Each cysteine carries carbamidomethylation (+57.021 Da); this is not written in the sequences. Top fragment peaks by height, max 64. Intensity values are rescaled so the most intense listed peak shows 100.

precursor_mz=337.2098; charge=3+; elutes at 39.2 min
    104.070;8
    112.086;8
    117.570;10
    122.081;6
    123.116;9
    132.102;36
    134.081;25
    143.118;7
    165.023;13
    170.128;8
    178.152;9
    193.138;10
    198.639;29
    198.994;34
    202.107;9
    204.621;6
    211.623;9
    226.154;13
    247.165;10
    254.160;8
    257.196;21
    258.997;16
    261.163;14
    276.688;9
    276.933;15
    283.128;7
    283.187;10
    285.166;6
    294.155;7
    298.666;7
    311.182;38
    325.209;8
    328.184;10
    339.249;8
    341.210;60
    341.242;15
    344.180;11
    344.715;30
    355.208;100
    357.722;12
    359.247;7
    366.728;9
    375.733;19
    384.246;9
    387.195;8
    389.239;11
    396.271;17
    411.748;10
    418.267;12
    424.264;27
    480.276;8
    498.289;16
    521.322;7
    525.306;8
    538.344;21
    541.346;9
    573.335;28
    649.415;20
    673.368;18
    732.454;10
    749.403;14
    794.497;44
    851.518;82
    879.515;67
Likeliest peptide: GPRLPKTQL (0.99)
Elemental formula: C45H80N14O12; Matched intensity: 22%; Cleavages seen: 6 of 8; Protein: Unconventional myosin-VIIb (MYO7B, Q6PIF6); Location: 1419-1427; Protein's organism: Homo sapiens; Residues the ladder does not order: G1-R3
Peak annotations:
b3 311.182
y1 132.102
b4 424.264
b6 649.415
b7^2 375.733
a4 396.271
b5^2 261.163
y3-NH3 344.180
a3 283.187
b7-H2O 732.454
b7-H2O^2 366.728
b6^2 325.209
Imm-R-NH3 112.086
b3-NH3 294.155
b5 521.322
y5-NH3^2 285.166

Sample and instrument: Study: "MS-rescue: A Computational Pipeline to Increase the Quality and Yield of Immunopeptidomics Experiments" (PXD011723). The material is from Homo sapiens. The peptides under study were measured in the absence of a protease digestion step. The mass spectrometer was Orbitrap Fusion Lumos.